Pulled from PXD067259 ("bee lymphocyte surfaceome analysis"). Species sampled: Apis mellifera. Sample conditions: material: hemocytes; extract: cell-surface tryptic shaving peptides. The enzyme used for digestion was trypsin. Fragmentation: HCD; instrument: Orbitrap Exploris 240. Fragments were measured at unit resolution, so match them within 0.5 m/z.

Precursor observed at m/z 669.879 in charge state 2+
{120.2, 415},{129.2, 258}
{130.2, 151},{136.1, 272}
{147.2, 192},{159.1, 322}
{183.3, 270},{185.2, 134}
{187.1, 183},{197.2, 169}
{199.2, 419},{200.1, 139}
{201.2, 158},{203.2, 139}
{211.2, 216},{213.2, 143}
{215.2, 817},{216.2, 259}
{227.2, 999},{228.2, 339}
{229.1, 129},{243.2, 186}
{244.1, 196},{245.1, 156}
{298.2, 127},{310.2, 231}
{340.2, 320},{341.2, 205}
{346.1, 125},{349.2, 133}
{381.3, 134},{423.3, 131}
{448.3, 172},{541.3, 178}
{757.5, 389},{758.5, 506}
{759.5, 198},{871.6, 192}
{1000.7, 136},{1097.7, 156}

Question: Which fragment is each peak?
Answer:
147.2 → y1 +K
349.2 → y3 +SD
448.3 → y4 +V
757.5 → y7 +PLV
243.2 → b2 +EI
340.2 → b3 +P
129.2 → y1-H2O
244.1 → y2-H2O
215.2 → a2

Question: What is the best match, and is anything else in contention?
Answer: EIPELPLVVSDK (prob. 0.99)